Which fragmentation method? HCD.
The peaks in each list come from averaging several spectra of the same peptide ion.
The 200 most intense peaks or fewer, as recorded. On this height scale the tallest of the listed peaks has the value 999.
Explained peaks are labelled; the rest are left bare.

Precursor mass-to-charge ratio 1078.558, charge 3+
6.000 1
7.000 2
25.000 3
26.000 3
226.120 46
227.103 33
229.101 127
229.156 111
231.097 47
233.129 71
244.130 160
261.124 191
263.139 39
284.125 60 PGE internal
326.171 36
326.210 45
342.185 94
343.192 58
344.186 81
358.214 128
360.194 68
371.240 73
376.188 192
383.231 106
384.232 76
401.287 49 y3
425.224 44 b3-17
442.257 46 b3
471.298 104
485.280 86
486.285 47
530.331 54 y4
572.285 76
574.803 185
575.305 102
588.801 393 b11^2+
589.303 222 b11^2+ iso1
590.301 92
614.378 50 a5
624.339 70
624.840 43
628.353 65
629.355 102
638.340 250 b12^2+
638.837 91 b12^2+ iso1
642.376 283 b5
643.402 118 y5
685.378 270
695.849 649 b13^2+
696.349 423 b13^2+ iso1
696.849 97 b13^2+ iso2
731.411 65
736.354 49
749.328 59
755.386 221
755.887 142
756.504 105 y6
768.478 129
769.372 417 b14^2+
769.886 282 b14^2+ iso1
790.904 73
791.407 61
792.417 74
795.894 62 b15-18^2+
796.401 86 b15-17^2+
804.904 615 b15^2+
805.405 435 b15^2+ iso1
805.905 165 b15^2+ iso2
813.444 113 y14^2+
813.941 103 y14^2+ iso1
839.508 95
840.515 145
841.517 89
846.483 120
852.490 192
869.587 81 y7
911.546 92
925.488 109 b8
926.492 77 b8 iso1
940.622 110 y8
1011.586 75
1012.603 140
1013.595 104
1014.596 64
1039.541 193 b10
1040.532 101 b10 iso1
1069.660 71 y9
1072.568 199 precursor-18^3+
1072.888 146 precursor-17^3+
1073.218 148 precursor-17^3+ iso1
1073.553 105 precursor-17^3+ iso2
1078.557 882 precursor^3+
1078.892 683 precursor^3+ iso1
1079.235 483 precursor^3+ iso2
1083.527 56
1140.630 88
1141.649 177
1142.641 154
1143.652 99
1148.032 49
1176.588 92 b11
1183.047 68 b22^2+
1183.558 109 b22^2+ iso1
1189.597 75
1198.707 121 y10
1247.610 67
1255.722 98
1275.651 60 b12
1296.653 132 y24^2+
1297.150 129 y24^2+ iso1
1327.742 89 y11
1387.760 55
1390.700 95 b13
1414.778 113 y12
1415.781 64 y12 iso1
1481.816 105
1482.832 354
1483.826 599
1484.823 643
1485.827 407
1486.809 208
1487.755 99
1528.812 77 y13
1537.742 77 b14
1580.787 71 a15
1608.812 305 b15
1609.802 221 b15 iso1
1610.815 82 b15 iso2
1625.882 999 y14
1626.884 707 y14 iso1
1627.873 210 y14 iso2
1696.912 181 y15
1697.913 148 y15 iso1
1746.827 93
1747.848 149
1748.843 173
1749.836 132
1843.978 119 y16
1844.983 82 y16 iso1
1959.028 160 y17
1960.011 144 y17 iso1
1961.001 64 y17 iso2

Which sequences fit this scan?
* RWVSLPGEGGHVDFAPNSEEEAIILEILR [99%]

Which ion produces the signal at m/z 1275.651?
m/z 1275.651 is assigned as b12, that is, the first 12 residues (RWVSLPGEGGHV), charge 1+.